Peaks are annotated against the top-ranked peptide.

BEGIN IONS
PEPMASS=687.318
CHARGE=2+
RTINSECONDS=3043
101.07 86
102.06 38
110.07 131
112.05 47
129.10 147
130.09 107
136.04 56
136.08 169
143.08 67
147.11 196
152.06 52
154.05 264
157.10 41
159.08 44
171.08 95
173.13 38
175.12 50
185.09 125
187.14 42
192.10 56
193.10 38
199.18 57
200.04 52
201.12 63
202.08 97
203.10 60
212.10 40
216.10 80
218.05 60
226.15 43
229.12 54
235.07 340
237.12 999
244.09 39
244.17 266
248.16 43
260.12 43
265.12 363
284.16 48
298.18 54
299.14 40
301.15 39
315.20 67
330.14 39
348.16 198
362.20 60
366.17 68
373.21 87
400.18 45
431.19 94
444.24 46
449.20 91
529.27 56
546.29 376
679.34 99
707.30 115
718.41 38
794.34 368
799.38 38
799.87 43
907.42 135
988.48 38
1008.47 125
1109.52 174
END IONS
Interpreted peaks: 147.11 -> y_1 +K; 248.16 -> y_2 +T; 707.30 -> y_6; 794.34 -> y_7 +S; 907.42 -> y_8 +I; 1008.47 -> y_9 +T; 1109.52 -> y_10 +T; 265.12 -> b_2 +TY; 366.17 -> b_3 +T; 129.10 -> y_1-H2O; 130.09 -> y_1-NH3; 529.27 -> y_5-H2O; 348.16 -> b_3-H2O; 237.12 -> a_2; 157.10 -> PS-CO internal; 173.13 -> IS-CO internal; 185.09 -> PS internal; 201.12 -> IS internal; 203.10 -> TT internal; 136.08 -> immonium Y
Likeliest peptide: TYTTISC[+57.0215]PSN[+0.9840]TK
Probability: 25%
Could also be: something unlisted (confidence 75%)
Measured neutral mass: 1372.621 Da

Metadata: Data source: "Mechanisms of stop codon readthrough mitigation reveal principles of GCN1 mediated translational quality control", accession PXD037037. The study's record names Caenorhabditis elegans and Homo sapiens. Peptides were produced with trypsin as the protease. Spectra from Q Exactive HF, fragmentation method HCD.